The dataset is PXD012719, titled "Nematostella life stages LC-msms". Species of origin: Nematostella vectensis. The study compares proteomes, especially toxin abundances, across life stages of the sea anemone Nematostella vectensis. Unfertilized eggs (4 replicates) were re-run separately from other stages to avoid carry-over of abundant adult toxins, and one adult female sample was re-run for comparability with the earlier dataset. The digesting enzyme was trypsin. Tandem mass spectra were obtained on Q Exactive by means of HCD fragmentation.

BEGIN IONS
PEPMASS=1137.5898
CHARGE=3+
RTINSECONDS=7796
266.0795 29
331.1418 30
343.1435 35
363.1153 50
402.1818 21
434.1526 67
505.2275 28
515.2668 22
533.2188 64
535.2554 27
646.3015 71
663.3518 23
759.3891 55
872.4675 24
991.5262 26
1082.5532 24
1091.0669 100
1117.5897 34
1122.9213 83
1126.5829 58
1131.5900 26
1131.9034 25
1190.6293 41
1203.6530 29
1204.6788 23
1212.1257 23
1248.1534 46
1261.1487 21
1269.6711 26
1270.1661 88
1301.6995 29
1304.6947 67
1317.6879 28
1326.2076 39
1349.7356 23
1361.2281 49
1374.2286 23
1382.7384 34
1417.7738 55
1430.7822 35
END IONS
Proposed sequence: MAC[Carbamidomethyl]AVLLLDK[Carboxymethyl]APTFHHMQVLVNTVKQEMK
Reliability: 15%
Close rivals: MAC[Carbamidomethyl]AVLLLDKAPTFHHMQVLVNTVK[Carboxymethyl]QEMK 10%; anything else 75%
Neutral mass: 3409.748 Da
Labelled peaks (best match): 331.1418 internal C[Carbamidomethyl]AV, 363.1153 b3, 402.1818 internal AC[Carbamidomethyl]AV, 434.1526 b4, 505.2275 a5, 533.2188 b5, 535.2554 y4, 646.3015 b6, 663.3518 y5, 759.3891 b7, 872.4675 b8, 1131.5900 p-H2O+++, 1131.9034 p-NH3+++, 1261.1487 y21-H2O++, 1270.1661 y21++, 1317.6879 y22-H2O++, 1374.2286 y23-H2O++, 1430.7822 y24-H2O++